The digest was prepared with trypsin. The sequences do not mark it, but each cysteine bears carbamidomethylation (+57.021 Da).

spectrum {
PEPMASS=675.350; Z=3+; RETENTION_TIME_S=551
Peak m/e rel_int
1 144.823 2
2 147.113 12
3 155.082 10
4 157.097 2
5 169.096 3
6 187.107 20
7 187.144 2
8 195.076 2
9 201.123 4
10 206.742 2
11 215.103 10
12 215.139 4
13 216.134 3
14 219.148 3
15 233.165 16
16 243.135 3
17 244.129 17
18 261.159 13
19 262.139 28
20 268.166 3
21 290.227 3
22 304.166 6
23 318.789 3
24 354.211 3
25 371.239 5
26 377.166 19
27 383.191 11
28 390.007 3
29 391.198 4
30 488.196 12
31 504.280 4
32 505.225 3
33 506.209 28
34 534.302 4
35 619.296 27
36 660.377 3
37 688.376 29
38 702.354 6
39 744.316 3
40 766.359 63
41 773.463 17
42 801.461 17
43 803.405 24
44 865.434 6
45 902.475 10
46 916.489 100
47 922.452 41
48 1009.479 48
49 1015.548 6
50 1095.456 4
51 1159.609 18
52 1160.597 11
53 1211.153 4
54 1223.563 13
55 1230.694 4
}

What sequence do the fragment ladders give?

The precursor m/z of 675.350 at charge 3+ translates to a neutral mass of 2023.028 Da.

From a start of water plus a proton (19.018), the y ions read from the C-terminal end:
y1 147.113: +128.095 = K
y2 262.139: +115.026 = D
y3 377.166: +115.027 = D
y4 506.209: +129.043 = E
y5 619.296: +113.087 = L/I
y6 766.359: +147.063 = F
y7 865.434: +99.075 = V
y8 922.452: +57.018 = G
y9 1009.479: +87.027 = S
Subtracting the last y ion from MH+: 1014.56 = a stretch that the mass alone does not identify

b series, read from the N-terminus, beginning at a proton (1.007):
b2 215.139: +214.132 = a gap, perhaps L/I + T
b3 371.239: +156.100 = R
b4 534.302: +163.063 = Y
b6 688.376: +154.074 = a gap, perhaps G + P
b7 801.461: +113.085 = L/I
b8 916.489: +115.028 = D
b9 1015.548: +99.059 = V
b11 1159.609: +144.061 = a gap, perhaps G + S

Result: [214.132 Da]RY[154.074 Da]LDVSGVFLEDDK, incomplete where a mass is shown. Mass does not tell L from I, so L stands for either.

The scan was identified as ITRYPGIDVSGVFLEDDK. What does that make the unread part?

IT weighs 214.132, for the gap of 214.132.
PG weighs 154.074, for the gap of 154.074.
Total: 2023.026 Da calculated, 2023.028 Da from the precursor.

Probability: 99%
Fragment assignments:
147.11  y(1)
262.14  y(2)
377.17  y(3)
506.21  y(4)
619.30  y(5)
766.36  y(6)
865.43  y(7)
922.45  y(8)
1009.48  y(9)
215.14  b(2)
371.24  b(3)
534.30  b(4)
688.38  b(6)
801.46  b(7)
916.49  b(8)
1015.55  b(9)
1159.61  b(11)
244.13  y(2)-H2O
488.20  y(4)-H2O
354.21  b(3)-NH3
187.14  a(2)
773.46  a(7)
155.08  int. PG
157.10  int. GV
169.10  int. VS-H2O
187.11  int. VS
215.10  int. DV
233.17  int. FL-CO
243.14  int. LE
261.16  int. FL
268.17  int. PGI
304.17  int. GVF
383.19  int. PGID
391.20  int. SGVF
505.23  int. FLED